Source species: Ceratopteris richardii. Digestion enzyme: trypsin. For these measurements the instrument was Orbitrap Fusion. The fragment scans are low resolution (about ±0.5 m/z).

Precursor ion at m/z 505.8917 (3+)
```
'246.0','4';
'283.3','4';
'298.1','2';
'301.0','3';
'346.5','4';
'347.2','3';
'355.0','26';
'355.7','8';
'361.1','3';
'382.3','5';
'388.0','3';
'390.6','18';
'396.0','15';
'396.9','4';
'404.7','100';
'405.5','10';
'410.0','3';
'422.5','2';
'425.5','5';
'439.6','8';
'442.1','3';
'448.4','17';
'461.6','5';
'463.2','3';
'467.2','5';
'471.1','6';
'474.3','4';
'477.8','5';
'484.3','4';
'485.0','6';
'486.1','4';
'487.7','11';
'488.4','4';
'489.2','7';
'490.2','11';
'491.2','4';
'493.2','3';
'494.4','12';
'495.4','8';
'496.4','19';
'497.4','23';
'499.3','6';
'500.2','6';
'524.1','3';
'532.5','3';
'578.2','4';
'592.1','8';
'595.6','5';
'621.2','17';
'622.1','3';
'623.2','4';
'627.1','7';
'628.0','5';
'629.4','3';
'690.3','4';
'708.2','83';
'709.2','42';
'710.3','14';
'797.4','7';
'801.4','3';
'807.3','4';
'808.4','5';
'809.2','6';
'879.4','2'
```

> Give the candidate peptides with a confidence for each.
HASGNQNVSMEDAR
Probability correct: 99%

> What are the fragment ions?
y2+ (246.0), b7++ or y6++ (355.0), y3+ (361.1), b9++ (448.4), b5+ (467.2), y4+ (490.2), y4+ 13C (491.2), y5+ (621.2), y5+ 13C (622.1), y6+ (708.2), y7+ (807.3), b8+ (808.4)

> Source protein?
Uncharacterized protein (KP509_17G054400, A0A8T2SZL0), residues 205 to 218.

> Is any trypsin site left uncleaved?
It has none.

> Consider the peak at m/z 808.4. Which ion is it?
m/z 808.4 is due to b8+, that is, the first 8 residues (HASGNQNV), charge 1+.